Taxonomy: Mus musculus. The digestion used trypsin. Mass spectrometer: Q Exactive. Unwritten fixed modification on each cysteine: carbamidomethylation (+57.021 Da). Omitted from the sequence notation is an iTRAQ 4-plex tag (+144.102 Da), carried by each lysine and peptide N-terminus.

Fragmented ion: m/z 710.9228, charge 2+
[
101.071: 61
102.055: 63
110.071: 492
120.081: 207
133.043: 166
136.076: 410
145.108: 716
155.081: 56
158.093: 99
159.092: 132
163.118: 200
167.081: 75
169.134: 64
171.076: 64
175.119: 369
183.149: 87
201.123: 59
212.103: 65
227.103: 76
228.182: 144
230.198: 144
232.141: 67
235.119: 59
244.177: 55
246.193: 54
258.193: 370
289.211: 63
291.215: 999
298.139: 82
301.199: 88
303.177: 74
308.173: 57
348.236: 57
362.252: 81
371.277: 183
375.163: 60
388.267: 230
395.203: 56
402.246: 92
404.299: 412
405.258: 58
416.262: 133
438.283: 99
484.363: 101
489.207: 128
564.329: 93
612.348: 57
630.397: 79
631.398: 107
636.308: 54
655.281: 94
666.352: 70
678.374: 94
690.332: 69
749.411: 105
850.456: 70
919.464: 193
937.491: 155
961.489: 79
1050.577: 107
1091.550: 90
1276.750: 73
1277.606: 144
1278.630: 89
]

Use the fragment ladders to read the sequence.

Since the precursor at m/z 710.9228 has charge 2+, its neutral mass is 1419.831 Da.

Reading from the C-terminal end, the y series starts at water plus a proton (19.018):
y1 291.215: +272.197 = K(+144.10)
y2 404.299: +113.084 = L/I
y3 564.329: +160.030 = C(+57.02)
y4 678.374: +114.045 = N
y5 749.411: +71.037 = A
y6 850.456: +101.045 = T
y7 937.491: +87.035 = S
y8 1050.577: +113.086 = L/I
From the end of the y ladder to the whole peptide (MH+): 370.26 = tentatively L/I + L/I, after taking off the terminal +144.10

Start at 1.007 (a proton) and follow the b series from the N-terminus:
b1 258.193: +257.186 = L/I with the terminal +144.10
b2 371.277: +113.084 = L/I
b3 484.363: +113.086 = L/I

LILSTANCLK matches; calculated mass 1419.836 Da. Telling L from I takes more than these masses.

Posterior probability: 99%
Annotation: 291.215 y(1), 404.299 y(2), 564.329 y(3), 678.374 y(4), 749.411 y(5), 850.456 y(6), 937.491 y(7), 1050.577 y(8), 258.193 b(1), 371.277 b(2), 484.363 b(3), 230.198 a(1), 133.043 imm(C(cam)), 145.108 tag ion